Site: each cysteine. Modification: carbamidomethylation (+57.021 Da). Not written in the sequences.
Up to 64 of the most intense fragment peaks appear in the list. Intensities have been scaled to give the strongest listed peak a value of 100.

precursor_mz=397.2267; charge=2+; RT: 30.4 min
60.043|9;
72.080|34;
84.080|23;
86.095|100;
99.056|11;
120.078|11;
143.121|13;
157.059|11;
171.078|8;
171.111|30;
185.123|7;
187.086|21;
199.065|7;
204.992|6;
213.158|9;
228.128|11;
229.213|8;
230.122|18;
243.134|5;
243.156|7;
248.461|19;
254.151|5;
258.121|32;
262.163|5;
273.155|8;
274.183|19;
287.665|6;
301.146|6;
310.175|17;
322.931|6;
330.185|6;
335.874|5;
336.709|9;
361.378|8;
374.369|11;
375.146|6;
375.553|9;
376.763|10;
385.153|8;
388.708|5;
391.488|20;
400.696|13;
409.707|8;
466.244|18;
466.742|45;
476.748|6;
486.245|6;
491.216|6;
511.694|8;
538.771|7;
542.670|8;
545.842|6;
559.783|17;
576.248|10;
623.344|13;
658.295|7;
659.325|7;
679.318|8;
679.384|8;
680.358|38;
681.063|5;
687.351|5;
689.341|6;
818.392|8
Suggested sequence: LGALEYK [medium, 80%]
Precursor neutral mass: 792.439 Da
Annotation:
mz,ion
84.080,imm. K-NH3
86.095,imm. L/I
171.111,b2
310.175,y2
388.708,parent-NH3^2
623.344,y5
680.358,y6

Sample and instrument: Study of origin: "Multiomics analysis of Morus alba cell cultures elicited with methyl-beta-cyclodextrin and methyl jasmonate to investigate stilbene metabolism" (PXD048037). The biological source of the sample is Morus alba. Recorded for this sample: material: suspension culture cells; extract: total protein, phenol extraction, tryptic digest. The proteins underwent trypsin digestion. Run on 6550 iFunnel Q-TOF LC/MS, fragmented with CID.